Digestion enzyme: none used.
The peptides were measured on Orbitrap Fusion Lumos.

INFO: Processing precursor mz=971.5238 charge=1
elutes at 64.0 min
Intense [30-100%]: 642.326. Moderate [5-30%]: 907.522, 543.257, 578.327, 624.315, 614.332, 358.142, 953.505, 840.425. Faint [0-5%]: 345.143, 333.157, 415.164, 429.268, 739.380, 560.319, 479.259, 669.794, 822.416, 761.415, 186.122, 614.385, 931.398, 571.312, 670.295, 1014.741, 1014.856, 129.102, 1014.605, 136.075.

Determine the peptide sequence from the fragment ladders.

The precursor at m/z 971.5238, charge 1+, has a neutral mass of 970.517 Da.

Reading the y ions from the C-terminus, with water plus a proton (19.018) as the start:
y? 429.268: +410.250 = a gap, left open
y? 614.385: +185.117 = tentatively G + K, order unknown
y? 761.415: +147.030 = M(+15.99)
Step from the final y ion to the whole peptide (MH+): 210.11 = a gap, left open

Series: b; read from: N-terminus; start: a proton (1.007):
b? 358.142: +357.135 = a gap, left open
b? 415.164: +57.022 = G
b? 543.257: +128.093 = K
b? 642.326: +99.069 = V
b? 739.380: +97.054 = P
b? 840.425: +101.045 = T
From the last b ion to the whole peptide (MH+, less water): 113.09 = L/I

Partial sequence: (210.11 Da)M[Oxidation]GKVPTL. I and L are not distinguished.

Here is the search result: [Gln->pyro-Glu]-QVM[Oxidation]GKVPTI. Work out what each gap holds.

[Gln->pyro-Glu]-QV weighs 210.100, for the gap of 210.11.
The peptide's calculated mass is 970.516 Da.

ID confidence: 0.99
Peak labels:
429.268  y4
614.385  y6 +GK
761.415  y7 +M[Oxidation]
358.142  b3 +[Gln->pyro-Glu]-QVM[Oxidation]
415.164  b4 +G
543.257  b5 +K
642.326  b6 +V
739.380  b7 +P
840.425  b8 +T
479.259  b5-CH4SO
578.327  b6-CH4SO
624.315  b6-H2O
822.416  b8-H2O
614.332  a6
907.522  parent-CH4SO
953.505  parent-H2O
186.122  internal GK
333.157  internal M[Oxidation]GK